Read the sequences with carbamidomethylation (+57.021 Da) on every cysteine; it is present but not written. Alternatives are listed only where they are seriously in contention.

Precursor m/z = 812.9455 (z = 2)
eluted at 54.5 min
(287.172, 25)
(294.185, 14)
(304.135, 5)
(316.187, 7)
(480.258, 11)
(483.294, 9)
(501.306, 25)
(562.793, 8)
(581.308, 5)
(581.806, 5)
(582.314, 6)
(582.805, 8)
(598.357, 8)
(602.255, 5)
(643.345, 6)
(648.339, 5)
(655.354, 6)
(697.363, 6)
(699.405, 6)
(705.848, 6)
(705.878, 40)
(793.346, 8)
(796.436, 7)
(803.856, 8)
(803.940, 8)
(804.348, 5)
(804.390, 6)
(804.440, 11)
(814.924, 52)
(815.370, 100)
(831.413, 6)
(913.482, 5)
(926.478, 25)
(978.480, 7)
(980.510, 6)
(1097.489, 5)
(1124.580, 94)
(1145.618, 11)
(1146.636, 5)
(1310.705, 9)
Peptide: TITGKPTPTFTWFK
Estimated confidence: 99%
Backbone bonds with an ion: 8 of 13
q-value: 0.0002
Cleavage: one end was not made by the enzyme
Identified fragments:
TGK internal 287.172
y2 294.185
b3 316.187
y3 480.258
b5-H2O 483.294
b5 501.306
y9++ 562.793
y4 581.308
b6 598.357
y11++ 655.354
y12-NH3++ 697.363
b7 699.405
y12++ 705.878
precursor-H2O++ 803.940
precursor-H2O++ 13C 804.440
y7 926.478
y9 1124.580
b11 1145.618

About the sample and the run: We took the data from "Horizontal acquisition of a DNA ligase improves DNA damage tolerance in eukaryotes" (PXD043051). The specimen is from Adineta vaga. Sample conditions: material: whole animal soluble protein extract. The protease used was trypsin. Data acquired on timsTOF Pro.